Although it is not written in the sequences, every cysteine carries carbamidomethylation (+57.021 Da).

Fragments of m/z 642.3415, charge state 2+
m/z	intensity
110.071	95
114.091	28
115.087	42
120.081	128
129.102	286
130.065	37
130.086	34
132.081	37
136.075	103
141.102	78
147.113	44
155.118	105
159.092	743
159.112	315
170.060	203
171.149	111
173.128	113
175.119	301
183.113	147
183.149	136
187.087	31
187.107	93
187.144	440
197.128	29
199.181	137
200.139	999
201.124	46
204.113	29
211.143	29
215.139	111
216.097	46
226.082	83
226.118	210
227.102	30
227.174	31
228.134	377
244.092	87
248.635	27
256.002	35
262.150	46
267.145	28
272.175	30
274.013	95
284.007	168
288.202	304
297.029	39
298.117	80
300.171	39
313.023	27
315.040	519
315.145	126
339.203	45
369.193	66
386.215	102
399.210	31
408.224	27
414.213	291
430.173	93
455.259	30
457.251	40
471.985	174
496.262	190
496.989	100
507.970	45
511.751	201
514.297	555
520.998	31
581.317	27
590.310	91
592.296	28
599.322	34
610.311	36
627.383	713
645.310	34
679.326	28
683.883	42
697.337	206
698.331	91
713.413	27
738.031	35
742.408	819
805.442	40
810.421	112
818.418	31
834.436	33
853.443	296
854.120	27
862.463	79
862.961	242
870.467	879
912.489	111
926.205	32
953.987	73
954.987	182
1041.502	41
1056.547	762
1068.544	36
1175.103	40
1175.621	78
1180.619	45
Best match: NLWQDLPEIR
Certainty: 99%
Not ruled out: -
Elemental formula: C58H90N16O17
Monoisotopic mass: 1282.6670 Da
Precursor error: +1.1 ppm
Intensity explained: 52%
Source protein: Ephexin-1 (NGEF, Q8N5V2)
Location: 250-259
Species: Homo sapiens
Neutral mass: 1282.668 Da
Explained peaks:
159.092: W immonium
175.119: y1
183.149: int. LP-CO
200.139: a2
211.143: int. LP
216.097: int. QD-CO
227.102: int. PE
228.134: b2
244.092: int. QD
272.175: int. LW-CO
288.202: y2
300.171: int. LW
315.145: int. WQ
386.215: a3
414.213: b3
430.173: int. WQD
514.297: y4
627.383: y5
742.408: y6
853.443: y7-NH3
870.467: y7
1056.547: y8

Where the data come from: This one is from Homo sapiens. MS/MS fragmentation: HCD.